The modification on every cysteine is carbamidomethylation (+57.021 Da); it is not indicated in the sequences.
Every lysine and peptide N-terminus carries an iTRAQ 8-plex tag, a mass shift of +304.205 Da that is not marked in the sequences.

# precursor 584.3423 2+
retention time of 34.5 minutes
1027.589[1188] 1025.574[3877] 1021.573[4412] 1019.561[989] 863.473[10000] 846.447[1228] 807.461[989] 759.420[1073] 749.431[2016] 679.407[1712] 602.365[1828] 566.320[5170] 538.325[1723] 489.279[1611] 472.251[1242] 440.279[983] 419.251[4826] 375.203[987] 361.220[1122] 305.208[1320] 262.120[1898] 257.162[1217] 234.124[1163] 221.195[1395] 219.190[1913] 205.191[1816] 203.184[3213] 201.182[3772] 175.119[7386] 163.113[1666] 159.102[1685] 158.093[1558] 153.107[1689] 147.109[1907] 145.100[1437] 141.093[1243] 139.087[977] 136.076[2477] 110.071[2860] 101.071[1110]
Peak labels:
- 175.119: y1
- 361.220: y3
- 489.279: y4
- 602.365: y5
- 749.431: y6
- 419.251: b1
- 566.320: b2
- 679.407: b3
- 807.461: b4
- 158.093: y1-NH3
- 257.162: y2-NH3
- 472.251: y4-NH3
- 538.325: a2
- 101.071: Imm-Q
Interpretation: NFIQSVR 0.98
Modified residues: only the fixed ones; Monoisotopic mass: 1166.6715 Da; Mass error: -1.2 ppm; Matched intensity: 37%; Backbone bonds with an ion: 5 of 6

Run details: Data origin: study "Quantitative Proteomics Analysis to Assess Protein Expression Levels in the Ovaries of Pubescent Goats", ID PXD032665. The sample was obtained from Capra hircus. Conditions of this sample: strain: Anhui white goat; material: ovary; itraq mix: prepubertal and pubertal ovaries. The protease here was trypsin. The instrument in this experiment was Q Exactive HF.